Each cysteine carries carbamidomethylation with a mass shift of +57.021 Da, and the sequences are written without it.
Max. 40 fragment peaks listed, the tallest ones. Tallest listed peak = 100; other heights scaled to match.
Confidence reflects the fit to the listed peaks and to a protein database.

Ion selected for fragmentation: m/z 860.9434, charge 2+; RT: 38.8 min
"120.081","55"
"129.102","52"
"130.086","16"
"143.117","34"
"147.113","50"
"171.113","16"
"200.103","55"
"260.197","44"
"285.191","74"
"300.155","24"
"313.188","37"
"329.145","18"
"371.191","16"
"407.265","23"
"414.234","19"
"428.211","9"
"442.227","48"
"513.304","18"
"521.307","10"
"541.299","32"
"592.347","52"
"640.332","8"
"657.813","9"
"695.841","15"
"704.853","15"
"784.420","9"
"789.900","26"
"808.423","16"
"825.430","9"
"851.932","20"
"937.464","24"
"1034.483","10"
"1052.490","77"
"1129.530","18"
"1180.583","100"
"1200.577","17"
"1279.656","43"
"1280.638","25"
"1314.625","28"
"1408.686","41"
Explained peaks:
mz,ion
1180.583,y10
1052.490,y9
285.191,a4
200.103,b3
120.081,immonium F
129.102,y1-H2O
592.347,y5
147.113,y1
442.227,b5
260.197,y2
1279.656,y11
1408.686,y12
313.188,b4
143.117,internal GI-CO
541.299,b6
1314.625,b13
789.900,y14(2+)
937.464,y8
300.155,internal GIE
407.265,y3
851.932,precursor-H2O(2+)
414.234,a5
513.304,a6
1129.530,b11
1200.577,b12
130.086,y1-NH3
808.423,y7
171.113,internal GI
371.191,internal AGIE
695.841,y12-H2O(2+)
704.853,y12(2+)
1034.483,y9-H2O
521.307,y4
784.420,b8
657.813,b13(2+)
825.430,y15(2+)
640.332,y11(2+)
Proposed peptide: AAGIEVKDETDANFLK
Probability correct: 0.99
Alternatives: none in contention
Chemical formula: C75H121N19O27; Precursor error: +2.5 ppm; Explained intensity: 96%; Backbone bonds with an ion: 14 of 15; Organism: Amycolatopsis mediterranei; Measured neutral mass: 1719.872 Da

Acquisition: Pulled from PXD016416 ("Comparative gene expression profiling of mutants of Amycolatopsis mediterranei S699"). Species sampled: Amycolatopsis mediterranei S699. Digestion enzyme: trypsin. Note that the instrument was Q Exactive.